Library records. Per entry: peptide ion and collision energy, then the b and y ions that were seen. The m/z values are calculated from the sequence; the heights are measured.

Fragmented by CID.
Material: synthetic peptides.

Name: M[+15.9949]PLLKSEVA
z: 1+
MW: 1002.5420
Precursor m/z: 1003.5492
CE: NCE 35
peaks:
358.180|700 "b3";471.264|1500 "b4";533.293|700 "y5";599.359|1100 "b5";646.377|1200 "y6";686.391|900 "b6";759.461|700 "y7";815.433|2800 "b7"
856.514|100 "y8";914.502|10000 "b8"

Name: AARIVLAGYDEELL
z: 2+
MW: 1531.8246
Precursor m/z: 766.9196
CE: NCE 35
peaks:
245.186|600 "y2";299.183|300 "b3";374.229|600 "y3";412.267|400 "b4";503.271|300 "y4";511.335|2900 "b5";515.788|300 "b10++";580.309|900 "b11++"
618.298|500 "y5";624.419|3101 "b6";644.830|8501 "b12++";695.456|4199 "b7";701.372|10000 "b13++";731.401|100 "y13++";752.478|700 "b8";781.361|200 "y6"
838.383|1300 "y7";909.420|1899 "y8";915.541|3301 "b9";1022.504|2400 "y9";1030.568|1000 "b10";1121.573|300 "y10";1159.611|1000 "b11";1234.656|200 "y11"
1288.653|3401 "b12";1401.737|200 "b13"

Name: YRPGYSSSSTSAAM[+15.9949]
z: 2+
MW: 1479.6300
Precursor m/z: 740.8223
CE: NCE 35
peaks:
237.090|1100 "y2";308.127|800 "y3";320.172|4099 "b2";395.159|700 "y4";474.246|200 "b4";496.207|600 "y5";543.746|200 "b10++";583.239|700 "y6"
587.262|300 "b11++";622.781|2000 "b12++";637.309|1600 "b5";658.299|10000 "b13++";670.271|500 "y7";724.341|1100 "b6";757.303|500 "y8";811.373|700 "b7"
844.335|1300 "y9";898.405|1400 "b8";985.437|1200 "b9";1007.399|200 "y10";1086.485|2100 "b10";1161.473|9302 "y12";1173.517|1899 "b11";1244.554|5498 "b12"
1315.591|5498 "b13";1317.574|300 "y13"

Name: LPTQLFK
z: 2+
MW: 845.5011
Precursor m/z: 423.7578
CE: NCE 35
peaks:
147.113|200 "y1";211.144|1100 "b2";294.181|400 "y2";318.689|300 "y5++";367.216|10000 "y6++";407.265|400 "y3";440.250|200 "b4";535.324|400 "y4"
553.334|300 "b5";636.372|2900 "y5";700.403|400 "b6";733.424|3201 "y6"

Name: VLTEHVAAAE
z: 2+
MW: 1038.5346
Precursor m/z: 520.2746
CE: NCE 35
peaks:
148.060|600 "y1";213.160|2500 "b2";219.098|4099 "y2";290.135|2300 "y3";314.207|400 "b3";361.172|900 "y4";411.229|1400 "b8++";414.198|600 "y8++"
446.748|3000 "b9++";460.240|800 "y5";470.740|3000 "y9++";580.309|500 "b5";597.299|400 "y6";679.377|1100 "b6";726.342|1000 "y7";750.414|4900 "b7"
821.452|7202 "b8";827.389|10000 "y8";892.489|9199 "b9";940.473|600 "y9"

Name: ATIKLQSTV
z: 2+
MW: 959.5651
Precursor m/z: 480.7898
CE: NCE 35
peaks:
173.092|1515 "b2";219.134|1515 "y2";306.166|4243 "y3";328.211|303 "b6++";394.747|1515 "y7++";422.250|2727 "b8++";434.225|1212 "y4";445.271|909 "y8++"
527.355|1818 "b5";547.309|1515 "y5";655.414|10000 "b6";675.404|3333 "y6";742.446|2424 "b7";788.488|4546 "y7";843.493|3940 "b8"

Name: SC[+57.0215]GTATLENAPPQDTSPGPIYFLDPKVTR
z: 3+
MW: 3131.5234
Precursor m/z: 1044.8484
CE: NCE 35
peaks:
488.285|400 "y8++";569.816|200 "y9++";600.383|3999 "y5";626.358|200 "y10++";674.885|500 "y11++";691.308|200 "b7";703.396|300 "y12++";715.410|600 "y6"
751.922|2600 "y13++";795.438|800 "y14++";820.351|400 "b8";828.494|400 "y7";845.962|900 "y15++";903.475|700 "y16++";934.393|300 "b9";967.505|300 "y17++"
975.562|600 "y8";1005.431|2400 "b10";1064.557|10000 "y19++";1100.076|1500 "y20++";1102.483|200 "b11";1138.625|500 "y9";1157.097|600 "y21++";1199.536|100 "b12"
1221.619|2200 "y22++";1251.710|200 "y10";1278.161|300 "y23++";1327.595|100 "b13";1328.684|1500 "y24++";1348.762|100 "y11";1364.203|600 "y25++";1405.784|100 "y12"
1414.727|300 "y26++";1429.189|100 "b27++";1442.622|300 "b14";1479.713|100 "b28++";1502.837|300 "y13";1543.669|200 "b15";1630.701|500 "b16";1690.916|100 "y15"

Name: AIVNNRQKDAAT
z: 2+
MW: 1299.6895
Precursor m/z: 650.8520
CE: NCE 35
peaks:
185.128|400 "b2";284.197|600 "b3";377.167|100 "y4";398.240|300 "b4";398.725|100 "b7++";462.772|300 "b8++";505.262|800 "y5";509.257|1400 "y9++"
512.283|1801 "b5";520.286|9600 "b9++";555.804|5400 "b10++";558.791|5200 "y10++";591.323|8701 "b11++";615.333|1200 "y11++";633.320|10000 "y6";668.384|1400 "b6"
789.421|500 "y7";796.442|2800 "b7";903.464|900 "y8";924.537|2600 "b8";1017.507|1400 "y9";1039.564|600 "b9";1110.601|300 "b10";1116.576|1000 "y10"

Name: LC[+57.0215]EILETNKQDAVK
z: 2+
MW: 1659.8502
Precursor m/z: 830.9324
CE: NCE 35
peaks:
246.181|500 "y2";274.122|1801 "b2";317.218|2400 "y3";403.165|6899 "b3";432.245|1600 "y4";452.248|400 "y8++";516.249|4399 "b4";551.284|1700 "b9++"
560.304|1600 "y5";573.312|1000 "y10++";615.313|300 "b10++";629.333|3000 "b5";672.827|800 "b11++";688.399|2300 "y6";694.375|3899 "y12++";708.345|1100 "b12++"
757.880|2600 "b13++";758.375|2600 "b6";774.390|2700 "y13++";802.442|3999 "y7";859.423|300 "b7";903.489|8999 "y8";973.466|500 "b8";1032.532|9600 "y9"
1101.561|700 "b9";1145.616|10000 "y10";1229.620|1300 "b10";1258.700|2900 "y11";1344.646|3401 "b11";1387.743|1700 "y12";1415.683|2100 "b12";1514.752|3301 "b13"

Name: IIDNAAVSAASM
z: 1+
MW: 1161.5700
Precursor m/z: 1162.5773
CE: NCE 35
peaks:
527.282|200 "b5";565.265|600 "y6";598.320|700 "b6";636.302|900 "y7";697.388|3501 "b7";707.339|300 "y8";784.420|1100 "b8";821.382|300 "y9"
855.457|3799 "b9";926.494|10000 "b10";936.409|200 "y10";1013.526|5898 "b11";1049.493|100 "y11"

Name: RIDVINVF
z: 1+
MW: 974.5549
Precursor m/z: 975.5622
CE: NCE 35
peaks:
385.219|10000 "b3";484.288|2600 "b4";597.372|1899 "b5";711.415|7900 "b6";810.483|6699 "b7"